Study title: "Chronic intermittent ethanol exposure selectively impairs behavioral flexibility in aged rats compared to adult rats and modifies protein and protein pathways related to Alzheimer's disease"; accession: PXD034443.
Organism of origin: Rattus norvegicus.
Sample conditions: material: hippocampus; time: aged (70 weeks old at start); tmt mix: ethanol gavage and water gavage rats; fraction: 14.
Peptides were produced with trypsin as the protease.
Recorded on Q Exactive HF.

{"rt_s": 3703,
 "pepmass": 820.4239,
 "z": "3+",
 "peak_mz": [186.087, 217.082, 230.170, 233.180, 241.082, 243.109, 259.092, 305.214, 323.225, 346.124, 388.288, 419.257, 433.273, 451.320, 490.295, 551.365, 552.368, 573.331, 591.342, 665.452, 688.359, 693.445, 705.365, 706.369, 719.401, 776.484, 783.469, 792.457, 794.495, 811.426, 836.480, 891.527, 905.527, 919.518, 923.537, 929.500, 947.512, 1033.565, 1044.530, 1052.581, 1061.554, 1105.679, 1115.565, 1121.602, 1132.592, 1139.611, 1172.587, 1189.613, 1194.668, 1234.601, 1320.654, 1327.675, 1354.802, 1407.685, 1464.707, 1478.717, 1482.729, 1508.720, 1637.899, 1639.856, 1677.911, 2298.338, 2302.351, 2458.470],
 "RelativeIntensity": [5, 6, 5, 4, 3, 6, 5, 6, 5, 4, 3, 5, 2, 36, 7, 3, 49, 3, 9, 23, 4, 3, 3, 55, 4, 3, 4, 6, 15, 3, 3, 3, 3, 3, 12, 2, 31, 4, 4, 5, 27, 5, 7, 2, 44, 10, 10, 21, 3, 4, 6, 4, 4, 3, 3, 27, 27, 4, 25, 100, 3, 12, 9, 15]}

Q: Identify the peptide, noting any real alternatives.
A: [TMTpro]-NATDLQNAGMSEEELTK[TMTpro]
Assignment confidence: confident
Could also be: none close

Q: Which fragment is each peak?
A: b4 at 706.369 | y2 at 552.368 | b8 at 1132.592 | y1 at 451.320 | b6 at 947.512 | b7 at 1061.554 | y3 at 665.452 | b9 at 1189.613 | y4 at 794.495 | y5 at 923.537 | b9-NH3 at 1172.587 | y7 at 1139.611 | b3 at 591.342 | b8-NH3 at 1115.565 | b2 at 490.295 | cleaved tag at 305.214 | internal QN at 243.109 | b10 at 1320.654 | internal TD at 217.082 | internal EE at 259.092 | y6 at 1052.581 | b1 at 419.257 | internal NA at 186.087 | y9 at 1327.675 | b4-H2O at 688.359 | a7 at 1033.565 | internal SEE at 346.124 | b7-NH3 at 1044.530 | y4-H2O at 776.484 | y5-H2O at 905.527 | internal EE-H2O at 241.082 | b3-H2O at 573.331 | a6 at 919.518 | b11 at 1407.685 | y7-H2O at 1121.602 | b6-H2O at 929.500

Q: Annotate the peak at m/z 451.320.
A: m/z 451.320 is identified as y1, representing the last residue (K), charge 1+.

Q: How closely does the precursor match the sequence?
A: Calculation gives m/z 820.4242, hence an error of -0.3 ppm.